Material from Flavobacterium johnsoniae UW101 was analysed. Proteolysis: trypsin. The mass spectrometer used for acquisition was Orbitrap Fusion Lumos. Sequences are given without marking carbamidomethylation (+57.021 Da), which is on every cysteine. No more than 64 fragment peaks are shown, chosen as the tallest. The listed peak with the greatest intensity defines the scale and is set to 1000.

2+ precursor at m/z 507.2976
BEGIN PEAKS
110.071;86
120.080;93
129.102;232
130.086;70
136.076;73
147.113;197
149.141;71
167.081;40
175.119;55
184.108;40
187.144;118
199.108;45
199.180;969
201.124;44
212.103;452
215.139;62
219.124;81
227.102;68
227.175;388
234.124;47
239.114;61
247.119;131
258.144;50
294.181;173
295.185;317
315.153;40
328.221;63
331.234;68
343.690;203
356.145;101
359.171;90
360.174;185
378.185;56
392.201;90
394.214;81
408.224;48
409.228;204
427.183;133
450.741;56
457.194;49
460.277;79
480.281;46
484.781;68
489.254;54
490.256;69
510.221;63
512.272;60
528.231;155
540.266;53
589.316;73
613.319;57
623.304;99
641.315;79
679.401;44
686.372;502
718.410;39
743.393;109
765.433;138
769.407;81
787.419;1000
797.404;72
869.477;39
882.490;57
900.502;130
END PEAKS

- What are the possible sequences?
  * IITPEEALK, 0.99

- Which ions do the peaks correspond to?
  129.102 = y1-H2O; 130.086 = y1-NH3; 147.113 = y1; 187.144 = int. IT-CO; 199.108 = int. TP; 199.180 = a2; 215.139 = int. IT; 227.102 = int. PE; 227.175 = b2; 328.221 = b3; 331.234 = y3; 343.690 = y6²⁺; 356.145 = int. PEE; 394.214 = y7²⁺; 427.183 = int. PEEA; 457.194 = int. TPEE; 460.277 = y4; 540.266 = int. PEEAL; 589.316 = y5; 686.372 = y6; 769.407 = y7-H2O; 787.419 = y7; 882.490 = y8-H2O; 900.502 = y8